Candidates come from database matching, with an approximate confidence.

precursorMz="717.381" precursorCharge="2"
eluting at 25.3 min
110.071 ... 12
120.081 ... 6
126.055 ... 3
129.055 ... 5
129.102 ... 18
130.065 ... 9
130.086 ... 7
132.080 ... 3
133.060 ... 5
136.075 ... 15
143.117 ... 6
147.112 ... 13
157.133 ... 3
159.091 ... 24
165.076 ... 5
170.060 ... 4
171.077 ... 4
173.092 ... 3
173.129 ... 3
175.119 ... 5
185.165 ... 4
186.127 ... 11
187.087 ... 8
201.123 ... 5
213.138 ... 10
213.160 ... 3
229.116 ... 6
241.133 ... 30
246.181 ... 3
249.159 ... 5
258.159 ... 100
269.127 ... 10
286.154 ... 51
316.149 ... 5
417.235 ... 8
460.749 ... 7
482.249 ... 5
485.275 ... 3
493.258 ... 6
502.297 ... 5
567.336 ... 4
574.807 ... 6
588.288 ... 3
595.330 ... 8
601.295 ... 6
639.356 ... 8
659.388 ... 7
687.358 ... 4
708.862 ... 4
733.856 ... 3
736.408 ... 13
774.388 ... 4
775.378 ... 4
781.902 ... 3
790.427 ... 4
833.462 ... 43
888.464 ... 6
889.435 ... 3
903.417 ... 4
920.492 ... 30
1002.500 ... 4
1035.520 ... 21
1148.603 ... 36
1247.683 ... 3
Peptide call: WVIDSPPHQQVK - secure
Modified residues: none
Elemental formula: C66H100N18O18
Intensity explained: 67%
Backbone bonds with an ion: 9 of 11
Species: Homo sapiens
Neutral mass: 1432.747 Da
Annotation:
110.071 ... 12 = imm H
120.081 ... 6 = unassigned
126.055 ... 3 = unassigned
129.055 ... 5 = unassigned
129.102 ... 18 = y1-18
130.065 ... 9 = unassigned
130.086 ... 7 = y1-17
132.080 ... 3 = unassigned
133.060 ... 5 = unassigned
136.075 ... 15 = unassigned
143.117 ... 6 = unassigned
147.112 ... 13 = y1
157.133 ... 3 = unassigned
159.091 ... 24 = imm W
165.076 ... 5 = unassigned
170.060 ... 4 = unassigned
171.077 ... 4 = unassigned
173.092 ... 3 = unassigned
173.129 ... 3 = unassigned
175.119 ... 5 = unassigned
185.165 ... 4 = internal VI-28
186.127 ... 11 = unassigned
187.087 ... 8 = unassigned
201.123 ... 5 = internal ID-28
213.138 ... 10 = unassigned
213.160 ... 3 = internal VI
229.116 ... 6 = internal ID
241.133 ... 30 = unassigned
246.181 ... 3 = y2
249.159 ... 5 = unassigned
258.159 ... 100 = a2
269.127 ... 10 = unassigned
286.154 ... 51 = b2
316.149 ... 5 = internal IDS
417.235 ... 8 = y7^2+
460.749 ... 7 = y8^2+
482.249 ... 5 = unassigned
485.275 ... 3 = y4-17
493.258 ... 6 = unassigned
502.297 ... 5 = y4
567.336 ... 4 = unassigned
574.807 ... 6 = y10^2+
588.288 ... 3 = internal PPHQQ
595.330 ... 8 = unassigned
601.295 ... 6 = b5
639.356 ... 8 = y5
659.388 ... 7 = unassigned
687.358 ... 4 = internal PPHQQV
708.862 ... 4 = precursor-17^2+
733.856 ... 3 = unassigned
736.408 ... 13 = y6
774.388 ... 4 = unassigned
775.378 ... 4 = unassigned
781.902 ... 3 = unassigned
790.427 ... 4 = unassigned
833.462 ... 43 = y7
888.464 ... 6 = unassigned
889.435 ... 3 = unassigned
903.417 ... 4 = unassigned
920.492 ... 30 = y8
1002.500 ... 4 = unassigned
1035.520 ... 21 = y9
1148.603 ... 36 = y10
1247.683 ... 3 = unassigned

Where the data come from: Species of origin: Homo sapiens. Experimental condition: material: urine; clinical group: healthy; extract: protein fraction (ultrafiltration retentate, digested); fraction: fraction 6; method: LC-MS/MS, Q Exactive. The spectra were recorded with HCD fragmentation.